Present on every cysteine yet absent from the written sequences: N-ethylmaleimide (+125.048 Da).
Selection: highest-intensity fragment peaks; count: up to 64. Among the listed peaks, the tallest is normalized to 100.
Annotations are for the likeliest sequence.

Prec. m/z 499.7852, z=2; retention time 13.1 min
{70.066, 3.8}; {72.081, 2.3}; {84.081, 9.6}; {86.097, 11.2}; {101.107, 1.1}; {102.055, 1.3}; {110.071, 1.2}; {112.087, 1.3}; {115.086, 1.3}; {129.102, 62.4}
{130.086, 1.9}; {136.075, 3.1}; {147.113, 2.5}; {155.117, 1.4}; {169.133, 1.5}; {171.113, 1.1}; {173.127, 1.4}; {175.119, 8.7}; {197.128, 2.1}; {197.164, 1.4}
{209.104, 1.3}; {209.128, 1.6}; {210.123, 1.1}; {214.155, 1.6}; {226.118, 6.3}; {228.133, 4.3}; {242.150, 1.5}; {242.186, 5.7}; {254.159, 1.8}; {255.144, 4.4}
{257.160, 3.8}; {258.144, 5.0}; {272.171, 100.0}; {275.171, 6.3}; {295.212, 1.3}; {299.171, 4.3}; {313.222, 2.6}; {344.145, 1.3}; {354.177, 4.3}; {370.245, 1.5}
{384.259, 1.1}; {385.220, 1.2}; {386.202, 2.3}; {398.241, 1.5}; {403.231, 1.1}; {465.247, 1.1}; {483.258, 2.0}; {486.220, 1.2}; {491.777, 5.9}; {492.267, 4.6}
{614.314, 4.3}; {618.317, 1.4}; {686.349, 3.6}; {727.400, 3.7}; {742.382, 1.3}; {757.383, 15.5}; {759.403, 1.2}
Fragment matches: 175.12 = y1 +R; 272.17 = y2 +P; 686.35 = y6; 757.38 = y7 +A; 242.19 = b2 +IK; 313.22 = b3 +A; 384.26 = b4 +A; 727.40 = b7 +VED; 254.16 = y2-H2O; 255.14 = y2-NH3; 295.21 = b3-H2O; 171.11 = int(AV); 242.15 = int(AAV); 344.15 = int(VED); 370.25 = int(KAAV); 70.07 = P immonium; 72.08 = V immonium; 84.08 = K-NH3 immonium; 86.10 = L/I immonium; 101.11 = K immonium; 102.06 = E immonium; 112.09 = R-NH3 immonium
Possible sequences: {"IKAAVEDPR": "very strong"}
Modifications: none
Formula: C43H75N13O14
Precursor mass error: +0.2 ppm
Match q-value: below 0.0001
Protein match: Dihydrolipoyllysine-residue succinyltransferase component of 2-oxoglutarate dehydrogenase complex, mitochondrial (Dlst, Q01205)
Measured neutral mass: 997.556 Da

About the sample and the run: The sample was sourced from Rattus norvegicus. Study of how hyperglycemia affects heart sensitivity to ischemia-reperfusion. Isolated rat hearts were perfused ex vivo with normoglycemic or hyperglycemic Krebs-Henseleit buffer and submitted to ischemia-reperfusion, and cardiac mitochondria were analysed by label-free shotgun proteomics. Experimental condition: material: cardiac mitochondria; treatment: ex vivo ischemia-reperfusion; medium: hyperglycemic Krebs-Henseleit buffer. The digest was prepared with trypsin. Instrument | Q Exactive HF.